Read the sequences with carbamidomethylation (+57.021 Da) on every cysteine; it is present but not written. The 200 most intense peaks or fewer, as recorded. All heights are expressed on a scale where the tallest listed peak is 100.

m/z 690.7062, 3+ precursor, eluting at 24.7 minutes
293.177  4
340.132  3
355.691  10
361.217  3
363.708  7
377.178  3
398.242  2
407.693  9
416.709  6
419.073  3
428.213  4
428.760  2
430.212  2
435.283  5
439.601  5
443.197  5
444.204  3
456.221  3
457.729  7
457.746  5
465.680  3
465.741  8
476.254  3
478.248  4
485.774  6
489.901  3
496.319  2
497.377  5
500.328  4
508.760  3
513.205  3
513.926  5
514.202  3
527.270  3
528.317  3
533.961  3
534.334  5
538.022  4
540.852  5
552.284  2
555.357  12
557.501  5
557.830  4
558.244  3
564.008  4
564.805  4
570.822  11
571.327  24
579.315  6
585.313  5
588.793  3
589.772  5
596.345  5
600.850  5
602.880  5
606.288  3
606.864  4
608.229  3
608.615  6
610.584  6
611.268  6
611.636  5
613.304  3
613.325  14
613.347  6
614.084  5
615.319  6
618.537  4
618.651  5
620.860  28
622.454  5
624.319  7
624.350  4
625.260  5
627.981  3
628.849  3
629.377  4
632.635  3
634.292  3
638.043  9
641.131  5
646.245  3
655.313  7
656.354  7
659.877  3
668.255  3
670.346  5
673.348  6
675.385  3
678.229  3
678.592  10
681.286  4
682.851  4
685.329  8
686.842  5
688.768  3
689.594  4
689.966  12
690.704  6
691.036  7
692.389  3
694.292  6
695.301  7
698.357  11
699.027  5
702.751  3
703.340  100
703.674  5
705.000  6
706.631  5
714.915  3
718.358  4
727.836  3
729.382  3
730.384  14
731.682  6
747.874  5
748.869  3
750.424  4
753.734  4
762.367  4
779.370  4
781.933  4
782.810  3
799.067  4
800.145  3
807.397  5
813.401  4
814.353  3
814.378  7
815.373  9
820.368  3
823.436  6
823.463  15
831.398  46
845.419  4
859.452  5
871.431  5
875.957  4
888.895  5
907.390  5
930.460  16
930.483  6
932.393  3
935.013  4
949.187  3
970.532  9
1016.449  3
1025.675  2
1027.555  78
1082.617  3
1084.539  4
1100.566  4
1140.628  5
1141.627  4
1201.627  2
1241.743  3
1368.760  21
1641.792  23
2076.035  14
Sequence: LDRDIPIFGLVQPMVDGGK - highly likely
Precursor mass error: -0.6 ppm | Explained intensity: 36% | Backbone bonds with an ion: 9 of 18 | Species: Akkermansia muciniphila
Interpreted peaks: 606.288 is y6; 703.340 is y7; 831.398 is y8; 930.460 is y9; 465.741 is y9²⁺; 1100.566 is y11; 624.319 is y12²⁺; 729.382 is y14²⁺; 613.325 is b5; 355.691 is b6²⁺; 823.463 is b7; 970.532 is b8; 485.774 is b8²⁺; 1027.555 is b9; 1140.628 is b10; 570.822 is b10²⁺; 685.329 is y7-H2O; 813.401 is y8-H2O; 814.378 is y8-NH3; 407.693 is y8-NH3²⁺; 615.319 is y12-H2O²⁺; 675.385 is b12-H2O²⁺; 690.704 is parent³⁺; 528.317 is internal PIFGL; 691.036 is parent³⁺ isotope; 1141.627 is b10 isotope

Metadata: The biological source of the sample is Akkermansia muciniphila ATCC BAA-835. Experimental condition: strain: ATCC BAA-835; treatment: monoculture; medium: BHI base medium; material: cell pellet; time: 24 h. Digestion: trypsin. The measurements were made on timsTOF Pro.